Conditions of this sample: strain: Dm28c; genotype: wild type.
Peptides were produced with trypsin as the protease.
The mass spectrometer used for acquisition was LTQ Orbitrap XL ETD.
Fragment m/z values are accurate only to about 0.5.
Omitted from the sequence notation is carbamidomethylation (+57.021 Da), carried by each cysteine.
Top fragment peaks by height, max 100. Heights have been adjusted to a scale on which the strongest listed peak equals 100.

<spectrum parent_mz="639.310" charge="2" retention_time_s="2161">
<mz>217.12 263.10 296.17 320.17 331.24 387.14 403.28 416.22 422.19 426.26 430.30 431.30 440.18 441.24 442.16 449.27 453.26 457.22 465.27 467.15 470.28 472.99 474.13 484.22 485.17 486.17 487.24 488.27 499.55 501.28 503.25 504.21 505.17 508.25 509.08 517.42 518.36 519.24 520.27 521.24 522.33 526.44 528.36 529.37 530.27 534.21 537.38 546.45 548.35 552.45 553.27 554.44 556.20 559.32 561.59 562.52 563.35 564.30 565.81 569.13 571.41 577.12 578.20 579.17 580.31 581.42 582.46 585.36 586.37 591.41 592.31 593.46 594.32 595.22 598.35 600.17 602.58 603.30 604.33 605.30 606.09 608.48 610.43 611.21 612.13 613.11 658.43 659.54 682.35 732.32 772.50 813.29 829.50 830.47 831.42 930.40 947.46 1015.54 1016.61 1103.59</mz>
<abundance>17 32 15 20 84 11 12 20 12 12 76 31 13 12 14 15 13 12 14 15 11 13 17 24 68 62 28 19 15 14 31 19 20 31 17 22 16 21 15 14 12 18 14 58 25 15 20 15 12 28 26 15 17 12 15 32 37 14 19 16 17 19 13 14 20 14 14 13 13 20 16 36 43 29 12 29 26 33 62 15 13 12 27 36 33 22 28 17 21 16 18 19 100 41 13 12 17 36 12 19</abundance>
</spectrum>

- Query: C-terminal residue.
  The residue is arginine (R).

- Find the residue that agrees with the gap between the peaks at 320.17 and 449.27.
  Gap of 129.10 observed, consistent with residue mass 129.04 for glutamate (E).

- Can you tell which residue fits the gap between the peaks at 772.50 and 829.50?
  The match is glycine (G): gap 57.00, residue mass 57.02.

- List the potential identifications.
  FDGEGNEVVGVR (0.99)

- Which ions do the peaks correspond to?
  y3 at 331.24; y4 at 430.30; y5 at 529.37; y6 at 658.43; y7 at 772.50; y8 at 829.50; y10 at 1015.54; y10^2 at 508.25; y11^2 at 565.81; b2 at 263.10; b3 at 320.17; b4 at 449.27; b9 at 947.46; b11 at 1103.59; b9-NH3 at 930.40; y4 isotope at 431.30; y5 isotope at 530.27; y8 isotope at 830.47; y10 isotope at 1016.61

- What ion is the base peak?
  m/z: 829.50 | Ion: y8 | Description: the last 8 residues (GNEVVGVR), charge 1+